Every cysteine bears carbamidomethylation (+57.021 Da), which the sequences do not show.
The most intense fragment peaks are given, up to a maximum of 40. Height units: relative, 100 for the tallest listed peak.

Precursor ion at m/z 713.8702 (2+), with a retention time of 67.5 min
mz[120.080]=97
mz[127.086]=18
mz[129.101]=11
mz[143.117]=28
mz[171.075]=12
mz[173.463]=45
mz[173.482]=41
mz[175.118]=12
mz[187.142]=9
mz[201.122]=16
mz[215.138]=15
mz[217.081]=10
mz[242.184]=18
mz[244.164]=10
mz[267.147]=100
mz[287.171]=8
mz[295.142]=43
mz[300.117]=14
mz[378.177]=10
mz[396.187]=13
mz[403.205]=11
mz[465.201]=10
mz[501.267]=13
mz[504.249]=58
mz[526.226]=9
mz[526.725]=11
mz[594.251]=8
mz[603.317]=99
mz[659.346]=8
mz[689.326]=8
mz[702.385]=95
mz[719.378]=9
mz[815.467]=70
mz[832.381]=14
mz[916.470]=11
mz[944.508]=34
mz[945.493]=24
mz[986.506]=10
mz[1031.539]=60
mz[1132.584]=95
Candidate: FFTSELVVTNGGR 0.99
Theoretical neutral mass: 1425.7252 Da
Error: +0.4 ppm
Bond coverage: 9 of 12
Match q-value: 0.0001
Source protein: Vitelline membrane outer layer 1-like protein (ROHU_009580, A0A498M278)
Location: 35-47
Annotation:
175.118 → y1 +R
403.205 → y4 +NGG
504.249 → y5 +T
603.317 → y6 +V
702.385 → y7 +V
815.467 → y8 +L
944.508 → y9 +E
1031.539 → y10 +S
1132.584 → y11 +T
295.142 → b2 +FF
396.187 → b3 +T
378.177 → b3-H2O
594.251 → b5-H2O
267.147 → a2
201.122 → internal VT
217.081 → internal SE
120.080 → imm(F)

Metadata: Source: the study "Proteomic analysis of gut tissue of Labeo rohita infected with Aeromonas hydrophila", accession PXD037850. The biological source of the sample is Labeo rohita. For digestion, trypsin was used. Precursors were fragmented using HCD; instrument: Orbitrap Fusion.